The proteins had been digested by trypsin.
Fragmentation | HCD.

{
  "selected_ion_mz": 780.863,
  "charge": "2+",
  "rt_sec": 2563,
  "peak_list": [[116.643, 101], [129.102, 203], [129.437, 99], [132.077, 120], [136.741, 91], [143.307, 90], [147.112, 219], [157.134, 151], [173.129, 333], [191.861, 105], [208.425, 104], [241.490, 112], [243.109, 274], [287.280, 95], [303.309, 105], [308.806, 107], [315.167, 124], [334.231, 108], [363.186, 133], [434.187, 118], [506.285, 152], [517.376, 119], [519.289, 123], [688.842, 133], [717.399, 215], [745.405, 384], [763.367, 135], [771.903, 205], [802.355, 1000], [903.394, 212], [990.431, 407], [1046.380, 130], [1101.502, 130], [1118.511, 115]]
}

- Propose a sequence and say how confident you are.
  SINQQSTPGDVDDGK, very high

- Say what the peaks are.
  129.102  y(1)-18
147.112  y(1)
173.129  a(2)
243.109  internal NQ
315.167  b(3)
434.187  y(4)
802.355  y(8)
903.394  y(9)
990.431  y(10)
1118.511  y(11)

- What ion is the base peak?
  The signal at m/z 802.355 corresponds to y(8), namely the last 8 residues (PGDVDDGK), charge 1+.

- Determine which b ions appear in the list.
  b3.

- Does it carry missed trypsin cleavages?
  The peptide contains none.